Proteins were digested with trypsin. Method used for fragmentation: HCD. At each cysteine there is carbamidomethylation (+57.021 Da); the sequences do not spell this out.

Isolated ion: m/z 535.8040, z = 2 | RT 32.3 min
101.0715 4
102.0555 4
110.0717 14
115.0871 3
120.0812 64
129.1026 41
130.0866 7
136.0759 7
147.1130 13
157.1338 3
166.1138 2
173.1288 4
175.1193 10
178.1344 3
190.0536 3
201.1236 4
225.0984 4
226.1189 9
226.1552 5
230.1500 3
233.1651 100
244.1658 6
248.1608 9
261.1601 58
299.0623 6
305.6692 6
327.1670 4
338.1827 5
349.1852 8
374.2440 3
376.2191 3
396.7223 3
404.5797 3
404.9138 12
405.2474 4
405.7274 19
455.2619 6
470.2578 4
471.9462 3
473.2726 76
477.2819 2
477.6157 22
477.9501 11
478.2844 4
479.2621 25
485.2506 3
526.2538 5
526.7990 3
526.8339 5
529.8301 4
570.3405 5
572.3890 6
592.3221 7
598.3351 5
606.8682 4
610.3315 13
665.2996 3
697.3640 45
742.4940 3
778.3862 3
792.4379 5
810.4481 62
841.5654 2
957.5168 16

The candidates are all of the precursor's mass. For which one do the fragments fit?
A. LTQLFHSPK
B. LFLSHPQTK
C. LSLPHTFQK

Choice B, LFLSHPQTK.

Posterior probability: 0.99
Labelled peaks: immonium Q 101.0715 | immonium H 110.0717 | immonium F 120.0812 | y1-H2O 129.1026 | y1-NH3 130.0866 | y1 147.1130 | internal-LS-CO 173.1288 | internal-LS 201.1236 | internal-SH 225.0984 | internal-PQ 226.1189 | y2-H2O 230.1500 | a2 233.1651 | y2 248.1608 | b2 261.1601 | y5 2+ 305.6692 | internal-PQT 327.1670 | internal-LSH 338.1827 | y6 2+ 349.1852 | b3 374.2440 | y3 376.2191 | y7-H2O 2+ 396.7223 | y7 2+ 405.7274 | y4-H2O 455.2619 | y8-H2O 2+ 470.2578 | y4 473.2726 | y8 2+ 479.2621 | internal-FLSH 485.2506 | p-H2O 2+ 526.7990 | a5 570.3405 | y5-H2O 592.3221 | b5 598.3351 | y5 610.3315 | y6 697.3640 | y7-H2O 792.4379 | y7 810.4481 | y8 957.5168